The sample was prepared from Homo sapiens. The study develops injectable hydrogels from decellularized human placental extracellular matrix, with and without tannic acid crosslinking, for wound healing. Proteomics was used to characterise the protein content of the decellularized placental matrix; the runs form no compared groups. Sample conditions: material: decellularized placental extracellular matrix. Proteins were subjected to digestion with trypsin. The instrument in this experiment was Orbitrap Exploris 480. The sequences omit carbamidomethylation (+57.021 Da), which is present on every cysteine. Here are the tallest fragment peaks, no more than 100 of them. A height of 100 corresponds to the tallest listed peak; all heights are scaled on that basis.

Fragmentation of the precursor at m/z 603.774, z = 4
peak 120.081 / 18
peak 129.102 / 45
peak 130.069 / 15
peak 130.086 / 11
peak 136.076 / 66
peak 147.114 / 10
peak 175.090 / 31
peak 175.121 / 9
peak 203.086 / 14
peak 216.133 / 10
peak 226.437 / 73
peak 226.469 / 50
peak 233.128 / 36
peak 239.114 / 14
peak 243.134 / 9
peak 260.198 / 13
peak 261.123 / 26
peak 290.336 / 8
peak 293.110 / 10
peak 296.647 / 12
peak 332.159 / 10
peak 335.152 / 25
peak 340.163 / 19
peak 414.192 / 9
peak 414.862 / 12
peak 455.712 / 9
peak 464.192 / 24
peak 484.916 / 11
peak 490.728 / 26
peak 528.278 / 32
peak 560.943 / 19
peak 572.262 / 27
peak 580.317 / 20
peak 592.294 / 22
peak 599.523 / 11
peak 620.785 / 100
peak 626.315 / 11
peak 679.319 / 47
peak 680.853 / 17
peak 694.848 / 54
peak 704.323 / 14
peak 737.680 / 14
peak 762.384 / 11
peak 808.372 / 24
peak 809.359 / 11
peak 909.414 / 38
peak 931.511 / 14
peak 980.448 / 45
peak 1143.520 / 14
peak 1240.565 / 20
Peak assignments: {"y1": 175.12, "y2": 335.15, "y3": 464.19, "y4": 592.29, "y4^2": 296.65, "y5": 679.32, "y5^2": 340.16, "y6": 808.37, "y7": 909.41, "y8": 980.45, "y8^2": 490.73, "y9": 1143.52, "y9^2": 572.26, "y10": 1240.57, "y10^2": 620.79, "y10^3": 414.19, "b2": 203.09, "a2": 175.09, "precursor-NH3^4": 599.52, "int. SK": 216.13, "int. PY-CO": 233.13, "int. TH": 239.11, "int. PY": 261.12, "int. PYA": 332.16, "imm. Y": 136.08}
Shortlist:
* MATHQKDCSLPYATESKECR	confident
Mods: only the fixed ones
Calculated monoisotopic mass: 2411.0668 Da
Intensity explained: 57%
Species: Homo sapiens
Stretches of unproven order: M1-A2, T3-L10